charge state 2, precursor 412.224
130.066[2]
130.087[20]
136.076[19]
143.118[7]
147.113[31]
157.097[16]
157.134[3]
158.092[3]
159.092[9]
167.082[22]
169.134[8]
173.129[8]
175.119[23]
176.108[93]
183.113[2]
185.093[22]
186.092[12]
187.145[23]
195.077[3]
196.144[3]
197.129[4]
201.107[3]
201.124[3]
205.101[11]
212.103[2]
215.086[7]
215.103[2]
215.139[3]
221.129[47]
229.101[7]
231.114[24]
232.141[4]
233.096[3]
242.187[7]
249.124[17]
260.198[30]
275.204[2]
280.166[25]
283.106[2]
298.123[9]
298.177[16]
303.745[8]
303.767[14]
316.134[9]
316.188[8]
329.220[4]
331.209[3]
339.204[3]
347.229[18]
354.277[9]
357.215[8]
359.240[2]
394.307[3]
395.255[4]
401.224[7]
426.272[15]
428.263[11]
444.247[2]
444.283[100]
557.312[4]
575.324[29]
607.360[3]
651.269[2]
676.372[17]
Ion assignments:
147.113,y1 +K
260.198,y2 +L
347.229,y3 +S
444.283,y4 +P
575.324,y5 +M
676.372,y6 +T
249.124,b2 +FT
130.087,y1-NH3
242.187,y2-H2O
329.220,y3-H2O
426.272,y4-H2O
557.312,y5-H2O
231.114,b2-H2O
221.129,a2
157.097,internal PS-CO
167.082,internal PS-H2O
173.129,internal SL-CO
183.113,internal SL-H2O
185.093,internal PS
201.107,internal MP-CO
201.124,internal SL
205.101,internal TM-CO
215.086,internal TM-H2O
229.101,internal MP
233.096,internal TM
280.166,internal PSL-H2O
298.123,internal MPS-H2O
298.177,internal PSL
316.134,internal MPS
Peptide candidates: {"FTMPSLK": "99%"}
Molecular formula: C38H62N8O10S; Intensity explained: 63%

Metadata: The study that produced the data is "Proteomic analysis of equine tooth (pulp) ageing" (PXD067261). The sample is from Equus caballus. The sample: material: dental pulp of cheek tooth; extract: guanidine hydrochloride extract. Digestion protease: trypsin. Source instrument: Q Exactive HF.